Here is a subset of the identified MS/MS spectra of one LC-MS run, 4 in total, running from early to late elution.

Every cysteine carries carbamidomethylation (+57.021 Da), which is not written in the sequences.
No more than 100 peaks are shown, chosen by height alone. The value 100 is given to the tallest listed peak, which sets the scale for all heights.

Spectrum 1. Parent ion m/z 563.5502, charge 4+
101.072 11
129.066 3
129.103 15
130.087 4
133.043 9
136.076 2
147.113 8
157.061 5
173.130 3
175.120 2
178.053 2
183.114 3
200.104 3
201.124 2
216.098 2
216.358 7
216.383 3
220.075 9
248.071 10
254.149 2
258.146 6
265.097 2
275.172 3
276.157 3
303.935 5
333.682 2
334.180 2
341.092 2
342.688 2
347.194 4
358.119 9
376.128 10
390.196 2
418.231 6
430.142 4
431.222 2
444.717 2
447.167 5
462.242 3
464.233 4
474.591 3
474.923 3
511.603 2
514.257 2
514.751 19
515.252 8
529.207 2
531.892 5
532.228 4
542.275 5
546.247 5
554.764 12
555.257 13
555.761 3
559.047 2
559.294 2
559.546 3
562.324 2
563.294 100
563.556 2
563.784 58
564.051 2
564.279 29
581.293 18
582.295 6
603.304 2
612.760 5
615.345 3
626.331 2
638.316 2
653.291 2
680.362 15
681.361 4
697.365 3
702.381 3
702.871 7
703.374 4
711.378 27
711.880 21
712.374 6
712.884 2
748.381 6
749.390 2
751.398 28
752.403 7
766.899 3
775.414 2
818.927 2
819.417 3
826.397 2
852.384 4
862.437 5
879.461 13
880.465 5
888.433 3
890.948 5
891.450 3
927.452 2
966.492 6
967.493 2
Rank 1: KAASLGSSQPSRPHVGEAATATK
P(correct): 90%
Labelled peaks: [(711.378, "y14++"), (711.880, "y14++ isotope"), (129.103, "y1-H2O"), (101.072, "immonium Q"), (147.113, "y1"), (702.871, "b14++"), (748.381, "y8"), (258.146, "int(SLG)"), (966.492, "y10-H2O"), (862.437, "y17++"), (890.948, "y18++"), (130.087, "y1-NH3"), (703.374, "b14++ isotope"), (615.345, "b7"), (559.546, "parent-NH3++++ isotope"), (474.923, "y14+++ isotope"), (702.381, "b8"), (766.899, "y15-NH3++"), (183.114, "b2-NH3"), (474.591, "y14+++"), (891.450, "y18++ isotope"), (818.927, "y16++"), (559.294, "parent-NH3++++"), (749.390, "y8 isotope"), (254.149, "b3-NH3"), (559.047, "parent-H2O++++"), (342.688, "b8-H2O++"), (775.414, "y15++"), (967.493, "y10-H2O isotope")]
Apparently also in the isolation window: CSQAVYAAEK (2+, m/z 563.77): b2 248.071, y2 276.157, y3 347.194, b3 376.128, y4 418.231, b4 447.167, y5 581.293, y6 680.362, y7 751.398, y8 879.461

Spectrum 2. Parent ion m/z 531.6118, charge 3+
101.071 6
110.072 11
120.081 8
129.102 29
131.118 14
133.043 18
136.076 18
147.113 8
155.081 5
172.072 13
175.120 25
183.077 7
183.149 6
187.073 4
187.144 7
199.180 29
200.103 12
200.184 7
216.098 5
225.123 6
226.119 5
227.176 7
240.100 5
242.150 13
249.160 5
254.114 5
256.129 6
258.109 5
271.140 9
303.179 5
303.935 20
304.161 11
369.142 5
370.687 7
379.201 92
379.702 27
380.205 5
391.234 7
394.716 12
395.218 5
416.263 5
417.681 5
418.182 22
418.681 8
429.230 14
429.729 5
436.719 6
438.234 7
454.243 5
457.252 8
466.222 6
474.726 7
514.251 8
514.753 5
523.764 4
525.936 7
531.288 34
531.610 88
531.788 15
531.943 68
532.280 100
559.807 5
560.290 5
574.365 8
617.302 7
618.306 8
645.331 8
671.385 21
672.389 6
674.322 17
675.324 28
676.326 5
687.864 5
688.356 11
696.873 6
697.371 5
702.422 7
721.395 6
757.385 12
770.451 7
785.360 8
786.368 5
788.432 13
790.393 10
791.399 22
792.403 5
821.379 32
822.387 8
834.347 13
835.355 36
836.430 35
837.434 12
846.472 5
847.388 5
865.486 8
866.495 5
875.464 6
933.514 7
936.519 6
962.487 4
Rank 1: RGPLPAEDPAREER
P(correct): 90%
Labelled peaks: [(532.280, "parent+++ 2nd isotope"), (379.201, "y6++"), (531.610, "parent+++"), (531.943, "parent+++ isotope"), (836.430, "b8"), (379.702, "y6++ isotope"), (175.120, "y1"), (757.385, "y6"), (837.434, "b8 isotope"), (304.161, "y2"), (645.331, "b12++"), (525.936, "parent-NH3+++"), (370.687, "y6-NH3++"), (436.719, "y7++"), (721.395, "b7"), (380.205, "y6++ 2nd isotope")]

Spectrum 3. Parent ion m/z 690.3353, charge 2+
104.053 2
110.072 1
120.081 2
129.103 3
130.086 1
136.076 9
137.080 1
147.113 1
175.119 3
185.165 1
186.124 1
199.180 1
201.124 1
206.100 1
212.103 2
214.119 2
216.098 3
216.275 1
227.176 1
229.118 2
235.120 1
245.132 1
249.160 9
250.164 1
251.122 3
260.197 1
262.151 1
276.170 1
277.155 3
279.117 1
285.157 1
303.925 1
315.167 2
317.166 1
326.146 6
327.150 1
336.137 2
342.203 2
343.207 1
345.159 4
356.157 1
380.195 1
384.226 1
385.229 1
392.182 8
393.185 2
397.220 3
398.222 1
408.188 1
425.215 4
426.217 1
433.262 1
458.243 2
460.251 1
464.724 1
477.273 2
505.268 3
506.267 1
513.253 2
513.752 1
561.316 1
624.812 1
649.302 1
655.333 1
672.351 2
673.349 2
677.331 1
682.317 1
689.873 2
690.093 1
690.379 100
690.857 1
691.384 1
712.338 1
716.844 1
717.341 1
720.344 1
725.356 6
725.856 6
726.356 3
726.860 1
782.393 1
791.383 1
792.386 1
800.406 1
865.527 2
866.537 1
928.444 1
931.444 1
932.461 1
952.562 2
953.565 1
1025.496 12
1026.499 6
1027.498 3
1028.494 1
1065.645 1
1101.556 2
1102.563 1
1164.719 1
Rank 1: MFGLMNSHAMLK
P(correct): 90%
Labelled peaks: [(251.122, "a2"), (129.103, "y1-H2O"), (104.053, "immonium M"), (336.137, "b3"), (120.081, "immonium F"), (1101.556, "y10"), (931.444, "y8"), (147.113, "y1"), (110.072, "immonium H"), (800.406, "y7"), (1102.563, "y10 isotope"), (279.117, "b2"), (782.393, "y7-H2O"), (624.812, "y11++"), (130.086, "y1-NH3"), (260.197, "y2")]

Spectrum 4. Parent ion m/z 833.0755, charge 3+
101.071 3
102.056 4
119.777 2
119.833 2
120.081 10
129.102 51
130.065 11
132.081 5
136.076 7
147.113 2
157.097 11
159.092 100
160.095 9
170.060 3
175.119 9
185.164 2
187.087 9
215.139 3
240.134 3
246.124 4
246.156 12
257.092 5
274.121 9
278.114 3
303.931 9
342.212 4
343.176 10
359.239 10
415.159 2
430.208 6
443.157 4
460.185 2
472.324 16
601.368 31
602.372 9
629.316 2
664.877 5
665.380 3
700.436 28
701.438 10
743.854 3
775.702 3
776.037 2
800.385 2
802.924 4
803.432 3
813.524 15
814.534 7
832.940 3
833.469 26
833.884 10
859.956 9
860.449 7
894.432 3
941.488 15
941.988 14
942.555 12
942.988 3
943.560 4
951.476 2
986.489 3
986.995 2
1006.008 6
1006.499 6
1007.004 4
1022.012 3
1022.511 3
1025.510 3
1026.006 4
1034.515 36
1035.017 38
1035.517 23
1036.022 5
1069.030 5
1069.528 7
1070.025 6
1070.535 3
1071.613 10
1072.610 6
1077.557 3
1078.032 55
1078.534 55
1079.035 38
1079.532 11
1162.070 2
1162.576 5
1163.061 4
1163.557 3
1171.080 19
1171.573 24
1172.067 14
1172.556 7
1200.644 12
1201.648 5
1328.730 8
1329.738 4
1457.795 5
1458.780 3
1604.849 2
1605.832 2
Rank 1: GVWSGEYNFEKEEELVELLAR
P(correct): 90%
Labelled peaks: [(159.092, "immonium W"), (1078.534, "y18++ isotope"), (1078.032, "y18++"), (129.102, "a2"), (1079.035, "y18++ 2nd isotope"), (1035.017, "y17++ isotope"), (1034.515, "y17++"), (601.368, "y5"), (700.436, "y6"), (1171.573, "y19++ isotope"), (1035.517, "y17++ 2nd isotope"), (1171.080, "y19++"), (472.324, "y4"), (941.488, "y15++"), (813.524, "y7"), (1172.067, "y19++ 2nd isotope"), (941.988, "y15++ isotope"), (942.555, "y8"), (246.156, "y2"), (1200.644, "y10"), (1079.532, "y18++ 3rd isotope"), (157.097, "b2"), (701.438, "y6 isotope"), (120.081, "immonium F"), (359.239, "y3"), (1071.613, "y9"), (343.176, "b3"), (175.119, "y1"), (160.095, "immonium W isotope"), (274.121, "int(WS)"), (602.372, "y5 isotope"), (859.956, "y14++"), (1328.730, "y11"), (814.534, "y7 isotope"), (136.076, "immonium Y"), (1069.528, "y18-H2O++ isotope"), (1070.025, "y18-H2O++ 2nd isotope"), (430.208, "b4"), (1072.610, "y9 isotope"), (1006.008, "y16++"), (1069.030, "y18-H2O++"), (664.877, "y11++"), (1036.022, "y17++ 3rd isotope"), (1201.648, "y10 isotope"), (1457.795, "y12"), (1162.576, "y19-NH3++"), (102.056, "immonium E"), (943.560, "y8 isotope"), (246.124, "int(WS-CO)"), (1329.738, "y11 isotope"), (1026.006, "y17-H2O++ isotope"), (342.212, "y3-NH3"), (802.924, "y13++"), (665.380, "y11++ isotope"), (1025.510, "y17-H2O++"), (1070.535, "y18-H2O++ 3rd isotope"), (803.432, "y13++ isotope"), (278.114, "int(YN)"), (460.185, "int(WSGE)"), (1604.849, "y13"), (1162.070, "b20++")]

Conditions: Origin (species): Mus musculus. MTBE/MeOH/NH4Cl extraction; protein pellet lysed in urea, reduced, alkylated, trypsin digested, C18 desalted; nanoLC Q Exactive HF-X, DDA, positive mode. Experimental condition: genotype: wild type; health: healthy. Enzyme: trypsin. Measured on Q Exactive HF-X (HCD).